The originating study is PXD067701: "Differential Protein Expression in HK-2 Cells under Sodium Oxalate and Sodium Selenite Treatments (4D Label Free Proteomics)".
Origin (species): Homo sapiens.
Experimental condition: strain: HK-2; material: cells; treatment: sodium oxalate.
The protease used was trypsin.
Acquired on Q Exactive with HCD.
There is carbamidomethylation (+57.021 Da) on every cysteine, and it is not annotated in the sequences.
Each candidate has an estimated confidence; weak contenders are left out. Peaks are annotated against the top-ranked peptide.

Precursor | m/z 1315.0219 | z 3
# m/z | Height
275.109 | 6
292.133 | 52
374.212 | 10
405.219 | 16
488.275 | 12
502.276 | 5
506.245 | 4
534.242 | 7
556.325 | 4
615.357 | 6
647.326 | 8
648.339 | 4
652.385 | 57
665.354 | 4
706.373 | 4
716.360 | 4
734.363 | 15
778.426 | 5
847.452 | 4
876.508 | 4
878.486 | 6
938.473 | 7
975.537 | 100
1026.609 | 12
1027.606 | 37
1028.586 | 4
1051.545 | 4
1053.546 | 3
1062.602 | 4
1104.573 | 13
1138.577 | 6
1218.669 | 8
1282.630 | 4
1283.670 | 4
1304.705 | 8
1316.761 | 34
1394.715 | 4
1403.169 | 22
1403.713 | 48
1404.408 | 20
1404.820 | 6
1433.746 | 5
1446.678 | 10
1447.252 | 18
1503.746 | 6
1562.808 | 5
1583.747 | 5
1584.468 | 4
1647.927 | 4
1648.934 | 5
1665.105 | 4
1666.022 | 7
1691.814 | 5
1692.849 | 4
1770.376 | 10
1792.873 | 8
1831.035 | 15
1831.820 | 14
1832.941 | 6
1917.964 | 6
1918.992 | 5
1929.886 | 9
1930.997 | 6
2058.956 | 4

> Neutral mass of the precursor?
It comes to 3942.044 Da, via (m/z − 1.00728) × 3.

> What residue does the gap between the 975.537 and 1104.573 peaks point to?
The gap comes to 129.036. The residue that fits is glutamate (E), residue mass 129.043.

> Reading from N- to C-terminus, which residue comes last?
That is arginine (R).

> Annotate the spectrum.
275.11: b2-NH3 | 292.13: b2 | 374.21: int(PIY) | 405.22: b3 | 488.28: y9 2+ | 502.28: b4 | 534.24: int(PIYC) | 615.36: b5 | 647.33: int(PIYCL) | 652.39: y6 | 734.36: int(PIYCLS) | 778.43: b6 | 878.49: y8 | 938.47: b7 | 975.54: y9 | 1051.55: b8 | 1104.57: y10 | 1138.58: b9 | 1304.71: y12 | 1394.72: y25-NH3 2+ | 1433.75: y13 | 1562.81: y14 | 1691.81: y15 | 1792.87: y16 | 2058.96: y18

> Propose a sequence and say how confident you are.
* YQLPIYCLSPPVNLLLEHTEEESLEPPEPPPSVR	firm